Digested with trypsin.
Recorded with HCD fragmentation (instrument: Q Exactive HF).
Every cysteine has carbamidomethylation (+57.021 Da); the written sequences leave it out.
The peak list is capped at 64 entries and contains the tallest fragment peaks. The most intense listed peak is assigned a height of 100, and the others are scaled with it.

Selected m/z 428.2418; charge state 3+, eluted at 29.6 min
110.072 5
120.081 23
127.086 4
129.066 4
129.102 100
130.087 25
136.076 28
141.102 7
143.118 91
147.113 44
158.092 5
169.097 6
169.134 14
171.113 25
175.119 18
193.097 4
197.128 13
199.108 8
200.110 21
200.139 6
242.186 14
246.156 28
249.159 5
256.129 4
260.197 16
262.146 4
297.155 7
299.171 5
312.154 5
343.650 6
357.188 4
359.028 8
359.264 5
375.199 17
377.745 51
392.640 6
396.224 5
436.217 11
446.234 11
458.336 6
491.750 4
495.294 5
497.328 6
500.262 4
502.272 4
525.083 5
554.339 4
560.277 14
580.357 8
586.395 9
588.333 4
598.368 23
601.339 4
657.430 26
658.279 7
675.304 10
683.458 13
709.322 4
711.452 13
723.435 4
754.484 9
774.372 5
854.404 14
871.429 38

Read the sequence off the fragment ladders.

For precursor m/z 428.2418 and charge 3+: neutral mass 1281.704 Da.

y ladder from the C-terminus, baseline water + proton = 19.018:
y1 175.119: +156.101 = R
y2 246.156: +71.037 = A
y3 375.199: +129.043 = E
y4 446.234: +71.035 = A
y5 560.277: +114.043 = N
y6 675.304: +115.027 = D
y7 774.372: +99.068 = V
y8 871.429: +97.057 = P
Spacing between the final y ion and MH+: 411.28 = an open gap

b ions, from the N-terminus, starting at a proton (1.007):
b2 171.113: +170.106 = a gap (could be A + V, or G + L/I, in either order)
b? 723.435: +552.322 = an open gap

From b 171.113, y 871.429 and the neutral mass: 241.18 = a gap (could be K + L/I, in either order)

These steps get as far as <170.106><241.18>PVDNAEAR, leaving the gaps open.

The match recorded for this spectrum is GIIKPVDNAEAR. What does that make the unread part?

170.106 Da is GI, whose residues add up to 170.106.
241.18 Da is IK, whose residues add up to 241.179.
Its calculated mass is 1281.704 Da, and the precursor gives 1281.704.

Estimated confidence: 0.99
Peak identities: a2 at 143.12, y1-NH3 at 158.09, b2 at 171.11, y1 at 175.12, y2 at 246.16, internal PVD at 312.15, y3-H2O at 357.19, y3 at 375.20, y8^2+ at 436.22, y4 at 446.23, y9-NH3^2+ at 491.75, y9^2+ at 500.26, y5 at 560.28, y6-NH3 at 658.28, y6 at 675.30, b7 at 723.44, y7 at 774.37, y8-NH3 at 854.40, y8 at 871.43